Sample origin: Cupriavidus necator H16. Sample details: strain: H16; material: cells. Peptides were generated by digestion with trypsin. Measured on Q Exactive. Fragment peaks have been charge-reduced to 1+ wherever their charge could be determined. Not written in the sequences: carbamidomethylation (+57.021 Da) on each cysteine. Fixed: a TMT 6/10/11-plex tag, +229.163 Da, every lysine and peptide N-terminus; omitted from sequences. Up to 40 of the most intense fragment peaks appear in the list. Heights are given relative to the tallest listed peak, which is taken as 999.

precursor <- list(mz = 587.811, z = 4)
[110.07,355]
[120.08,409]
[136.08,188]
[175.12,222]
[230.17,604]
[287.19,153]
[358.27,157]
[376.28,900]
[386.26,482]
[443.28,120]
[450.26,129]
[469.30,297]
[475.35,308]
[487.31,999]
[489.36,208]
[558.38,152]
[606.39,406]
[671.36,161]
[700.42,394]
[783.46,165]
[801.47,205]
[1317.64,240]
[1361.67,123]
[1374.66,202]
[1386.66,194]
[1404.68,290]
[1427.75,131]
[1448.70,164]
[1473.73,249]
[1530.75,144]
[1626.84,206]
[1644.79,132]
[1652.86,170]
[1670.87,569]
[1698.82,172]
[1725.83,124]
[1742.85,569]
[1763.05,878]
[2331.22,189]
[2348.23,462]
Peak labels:
376.28,y1 +K
475.35,y2 +V
606.39,y3 +M
1361.67,y10
1448.70,y11 +S
287.19,b1 +G
386.26,b2 +V
487.31,b3 +T
700.42,b5 +VN
801.47,b6 +T
1742.85,b15
1530.75,y12-NH3
469.30,b3-H2O
783.46,b6-H2O
1725.83,b15-NH3
358.27,a2
2348.23,prec
136.08,immonium Y
230.17,cleaved tag
Suggested sequence: GVTVNTVSPGYIATDMVK, carrying a calcium ion in place of two protons (+37.947 Da) at an undetermined site, probability 90%
Measured neutral mass: 2347.215 Da